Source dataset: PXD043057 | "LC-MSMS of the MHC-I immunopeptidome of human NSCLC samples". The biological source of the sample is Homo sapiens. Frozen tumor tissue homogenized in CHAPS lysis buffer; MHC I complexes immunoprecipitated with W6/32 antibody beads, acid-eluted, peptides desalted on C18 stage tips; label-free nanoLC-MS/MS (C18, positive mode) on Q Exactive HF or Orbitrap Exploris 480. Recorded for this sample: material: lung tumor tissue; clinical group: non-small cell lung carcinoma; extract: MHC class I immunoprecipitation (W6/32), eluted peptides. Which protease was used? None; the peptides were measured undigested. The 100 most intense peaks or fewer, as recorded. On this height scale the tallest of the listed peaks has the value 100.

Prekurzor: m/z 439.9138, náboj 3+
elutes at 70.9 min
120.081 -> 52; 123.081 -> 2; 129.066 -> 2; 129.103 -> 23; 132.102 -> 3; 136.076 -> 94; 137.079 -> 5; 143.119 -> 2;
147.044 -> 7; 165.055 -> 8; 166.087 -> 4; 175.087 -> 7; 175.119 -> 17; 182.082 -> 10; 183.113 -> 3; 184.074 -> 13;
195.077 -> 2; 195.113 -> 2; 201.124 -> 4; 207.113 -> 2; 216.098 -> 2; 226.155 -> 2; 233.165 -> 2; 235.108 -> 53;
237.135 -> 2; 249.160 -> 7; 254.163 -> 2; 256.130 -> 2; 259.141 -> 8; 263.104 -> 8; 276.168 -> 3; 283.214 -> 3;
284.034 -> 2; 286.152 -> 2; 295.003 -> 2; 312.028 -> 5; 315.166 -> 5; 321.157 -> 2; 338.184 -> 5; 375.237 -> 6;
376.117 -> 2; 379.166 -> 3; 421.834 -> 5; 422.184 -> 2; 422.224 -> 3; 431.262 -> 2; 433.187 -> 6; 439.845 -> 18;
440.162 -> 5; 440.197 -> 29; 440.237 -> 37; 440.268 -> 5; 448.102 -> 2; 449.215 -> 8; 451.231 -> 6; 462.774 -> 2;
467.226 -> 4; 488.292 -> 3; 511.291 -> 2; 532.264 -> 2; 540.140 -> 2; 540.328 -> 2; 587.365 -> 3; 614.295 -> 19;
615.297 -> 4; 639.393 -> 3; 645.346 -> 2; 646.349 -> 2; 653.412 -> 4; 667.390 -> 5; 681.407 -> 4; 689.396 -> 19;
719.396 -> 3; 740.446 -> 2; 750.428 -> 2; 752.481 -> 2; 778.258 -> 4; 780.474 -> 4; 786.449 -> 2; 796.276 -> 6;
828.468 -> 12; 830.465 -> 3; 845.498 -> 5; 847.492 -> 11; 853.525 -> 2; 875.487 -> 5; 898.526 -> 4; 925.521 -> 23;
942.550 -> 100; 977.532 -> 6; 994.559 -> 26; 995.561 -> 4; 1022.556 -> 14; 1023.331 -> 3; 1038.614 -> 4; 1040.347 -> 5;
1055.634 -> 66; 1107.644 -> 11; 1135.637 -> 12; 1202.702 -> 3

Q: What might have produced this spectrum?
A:
1. DFLPRGSGIVTR	99%

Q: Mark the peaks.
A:
m/z 175.119: y1
m/z 276.168: y2
m/z 375.237: y3
m/z 689.396: y7
m/z 845.498: y8
m/z 942.550: y9
m/z 1055.634: y10
m/z 1202.702: y11
m/z 263.104: b2
m/z 259.141: y2-NH3
m/z 828.468: y8-NH3
m/z 925.521: y9-NH3
m/z 462.774: y9-H2O++
m/z 1038.614: y10-NH3
m/z 235.108: a2
m/z 183.113: int. VT-H2O
m/z 201.124: int. VT
m/z 254.163: int. PR
m/z 315.166: int. GSGI
m/z 120.081: F immonium

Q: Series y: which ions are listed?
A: y1, y2, y3, y7, y8, y9, y10 and y11.